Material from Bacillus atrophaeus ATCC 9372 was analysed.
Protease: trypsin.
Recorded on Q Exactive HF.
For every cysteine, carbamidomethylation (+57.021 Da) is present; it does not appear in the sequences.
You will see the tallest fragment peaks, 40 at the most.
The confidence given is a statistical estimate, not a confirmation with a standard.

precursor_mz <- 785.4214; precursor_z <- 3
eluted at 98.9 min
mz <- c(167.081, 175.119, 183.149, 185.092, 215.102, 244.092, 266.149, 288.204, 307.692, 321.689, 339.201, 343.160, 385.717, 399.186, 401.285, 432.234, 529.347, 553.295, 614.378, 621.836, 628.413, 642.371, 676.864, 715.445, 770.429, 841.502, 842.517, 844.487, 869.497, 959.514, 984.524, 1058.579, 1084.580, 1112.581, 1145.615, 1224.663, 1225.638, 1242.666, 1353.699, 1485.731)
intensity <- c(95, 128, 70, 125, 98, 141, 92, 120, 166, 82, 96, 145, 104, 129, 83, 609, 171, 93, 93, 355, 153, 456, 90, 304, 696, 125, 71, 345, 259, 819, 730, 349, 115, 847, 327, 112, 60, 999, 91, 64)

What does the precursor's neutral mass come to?
Taking the proton mass 1.00728 off the m/z and then multiplying by 3 gives 2353.242 Da.

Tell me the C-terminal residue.
It is arginine (R).

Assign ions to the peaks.
y1 (175.119), y2 (288.204), y3 (401.285), y4 (529.347), y5 (628.413), y6 (715.445), y7 (844.487), y8 (959.514), y9 (1058.579), y10 (1145.615), y11 (1242.666), y11²⁺ (621.836), b3 (432.234), b5 (642.371), b5²⁺ (321.689), b6 (770.429), b6²⁺ (385.717), b7 (869.497), b8 (984.524), b9 (1112.581), y11-H2O (1224.663), y11-NH3 (1225.638), y12-NH3 (1353.699), y12-H2O²⁺ (676.864), a5 (614.378), a7 (841.502), a9 (1084.580), int(PS-H2O) (167.081), int(PS) (185.092), int(VD) (215.102), int(DQ) (244.092), int(QPI) (339.201), int(QVD) (343.160), int(PSVD) (399.186), int(PIQVD) (553.295)

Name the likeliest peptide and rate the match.
RFQPIQVDQPSVDESVQILR
Match probability: 99%

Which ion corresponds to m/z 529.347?
It is y4 at m/z 529.347: the last 4 residues (QILR), charge 1+.

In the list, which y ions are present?
y1, y2, y3, y4, y5, y6, y7, y8, y9, y10 and y11.

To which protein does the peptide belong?
ClpC (BATR1942_19040, A0ABN3ZFB9), residues 333 to 352.

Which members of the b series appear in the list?
b3, b5, b6, b7, b8 and b9.